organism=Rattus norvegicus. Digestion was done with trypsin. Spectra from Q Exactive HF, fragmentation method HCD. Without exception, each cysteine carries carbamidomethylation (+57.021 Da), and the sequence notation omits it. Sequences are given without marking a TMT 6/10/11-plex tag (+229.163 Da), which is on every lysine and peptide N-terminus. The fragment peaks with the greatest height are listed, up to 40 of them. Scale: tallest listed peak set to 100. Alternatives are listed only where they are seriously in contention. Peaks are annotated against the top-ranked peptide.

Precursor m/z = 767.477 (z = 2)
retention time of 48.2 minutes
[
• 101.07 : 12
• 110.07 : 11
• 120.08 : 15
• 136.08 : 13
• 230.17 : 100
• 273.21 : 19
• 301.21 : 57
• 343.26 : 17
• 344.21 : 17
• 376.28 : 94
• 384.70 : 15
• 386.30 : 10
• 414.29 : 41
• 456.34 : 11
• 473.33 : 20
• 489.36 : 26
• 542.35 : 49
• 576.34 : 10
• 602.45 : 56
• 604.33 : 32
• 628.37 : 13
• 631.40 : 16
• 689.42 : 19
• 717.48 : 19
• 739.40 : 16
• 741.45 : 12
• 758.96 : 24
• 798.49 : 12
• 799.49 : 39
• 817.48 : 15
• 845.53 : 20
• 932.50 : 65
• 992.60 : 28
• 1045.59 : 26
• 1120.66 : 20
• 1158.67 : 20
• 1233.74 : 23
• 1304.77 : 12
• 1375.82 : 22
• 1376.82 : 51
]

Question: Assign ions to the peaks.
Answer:
* 376.28 = y1 +K
* 489.36 = y2 +I
* 602.45 = y3 +L
* 717.48 = y4 +D
* 845.53 = y5 +Q
* 992.60 = y6 +F
* 1120.66 = y7 +Q
* 1233.74 = y8 +L
* 301.21 = b1 +A
* 414.29 = b2 +L
* 542.35 = b3 +Q
* 689.42 = b4 +F
* 817.48 = b5 +Q
* 932.50 = b6 +D
* 1045.59 = b7 +L
* 1158.67 = b8 +I
* 273.21 = a1
* 386.30 = a2
* 758.96 = precursor-17^2
* 101.07 = Imm-Q
* 120.08 = Imm-F
* 230.17 = cleaved tag

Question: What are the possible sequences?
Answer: ALQFQDLIK
Est. probability: 0.99

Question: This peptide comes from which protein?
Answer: Ac2-233 (Igtp, Q7TPJ1), residues 853 to 861; number of other genes with the same peptide: 1.